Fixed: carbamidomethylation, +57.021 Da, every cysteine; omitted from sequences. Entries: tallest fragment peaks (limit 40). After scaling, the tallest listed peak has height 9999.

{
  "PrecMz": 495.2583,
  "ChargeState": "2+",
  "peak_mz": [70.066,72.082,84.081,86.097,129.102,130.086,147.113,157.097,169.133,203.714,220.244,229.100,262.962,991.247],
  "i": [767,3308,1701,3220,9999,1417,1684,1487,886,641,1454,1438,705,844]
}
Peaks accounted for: no assignments
Ranked matches: no peptide assigned
Neutral mass: 988.502 Da

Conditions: The sample was sourced from Borreliella burgdorferi. Sample conditions: strain: B31-5A4; method: Q Exactive.